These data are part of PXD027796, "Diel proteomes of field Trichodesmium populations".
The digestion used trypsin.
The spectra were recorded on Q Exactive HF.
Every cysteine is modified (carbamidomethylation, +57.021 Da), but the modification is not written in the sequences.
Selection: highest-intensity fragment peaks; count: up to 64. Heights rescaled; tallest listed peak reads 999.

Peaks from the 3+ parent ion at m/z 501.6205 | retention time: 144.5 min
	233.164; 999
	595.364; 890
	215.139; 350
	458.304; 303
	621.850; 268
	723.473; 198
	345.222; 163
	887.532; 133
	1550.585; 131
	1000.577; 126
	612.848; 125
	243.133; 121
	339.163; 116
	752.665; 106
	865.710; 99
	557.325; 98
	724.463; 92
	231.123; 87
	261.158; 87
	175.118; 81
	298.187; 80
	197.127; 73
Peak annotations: 175.118 -> y1; 215.139 -> internal-IE-CO; 233.164 -> a2; 243.133 -> internal-IE; 261.158 -> b2; 298.187 -> y5²⁺; 345.222 -> y3; 458.304 -> y4; 557.325 -> y9²⁺; 595.364 -> y5; 612.848 -> y10-H2O²⁺; 621.850 -> y10²⁺; 1000.577 -> y8
Putative peptide: FIELNYKHLLGR - 0.99
PTMs: none | Elemental formula: C71H111N19O17 | Monoisotopic mass: 1501.8405 Da | Precursor mass error: -0.6 ppm | Backbone bonds with an ion: 7 of 11 | Measured neutral mass: 1501.840 Da